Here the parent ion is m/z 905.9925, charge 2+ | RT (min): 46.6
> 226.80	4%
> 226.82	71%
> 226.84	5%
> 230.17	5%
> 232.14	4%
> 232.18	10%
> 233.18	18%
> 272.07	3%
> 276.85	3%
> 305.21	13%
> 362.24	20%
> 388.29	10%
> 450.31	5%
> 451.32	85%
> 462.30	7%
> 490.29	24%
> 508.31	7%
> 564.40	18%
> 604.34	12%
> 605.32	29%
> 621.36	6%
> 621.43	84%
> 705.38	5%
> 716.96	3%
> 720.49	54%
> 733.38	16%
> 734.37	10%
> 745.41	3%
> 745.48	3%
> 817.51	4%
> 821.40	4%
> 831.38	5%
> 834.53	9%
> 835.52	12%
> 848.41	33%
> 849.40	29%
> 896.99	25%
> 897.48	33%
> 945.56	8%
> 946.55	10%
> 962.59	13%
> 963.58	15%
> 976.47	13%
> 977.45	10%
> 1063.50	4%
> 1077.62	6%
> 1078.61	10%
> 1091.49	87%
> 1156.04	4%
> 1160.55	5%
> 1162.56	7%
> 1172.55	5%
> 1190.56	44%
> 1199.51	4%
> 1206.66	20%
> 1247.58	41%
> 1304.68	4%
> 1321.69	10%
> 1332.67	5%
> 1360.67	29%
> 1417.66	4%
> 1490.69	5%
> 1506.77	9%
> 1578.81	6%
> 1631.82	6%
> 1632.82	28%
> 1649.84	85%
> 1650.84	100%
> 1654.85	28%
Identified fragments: 451.32 (y1), 564.40 (y2), 621.43 (y3), 720.49 (y4), 835.52 (y5), 963.58 (y6), 1078.61 (y7), 1321.69 (y9), 362.24 (b1), 490.29 (b2), 604.34 (b3), 733.38 (b4), 848.41 (b5), 976.47 (b6), 1091.49 (b7), 1190.56 (b8), 1247.58 (b9), 1360.67 (b10), 946.55 (y6-NH3), 831.38 (b5-NH3), 1172.55 (b8-H2O), 462.30 (a2), 705.38 (a4), 1063.50 (a7), 1162.56 (a8), 1332.67 (a10), 896.99 (precursor-H2O^2), 897.48 (precursor-NH3^2), 305.21 (whole tag)
Matches:
#1 (+304.21)-GQNEDQN(+0.98)VGIK(+304.21) [80%]
#2 (+304.21)-GQN(+0.98)EDQNVGIK(+304.21) [15%]
#3 (+304.21)-GQNEDQ(+0.98)NVGIK(+304.21) [5%]
The fragments leave the site open.
Precursor neutral mass: 1809.970 Da

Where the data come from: Protease used: trypsin. Which instrument? Orbitrap Fusion Lumos.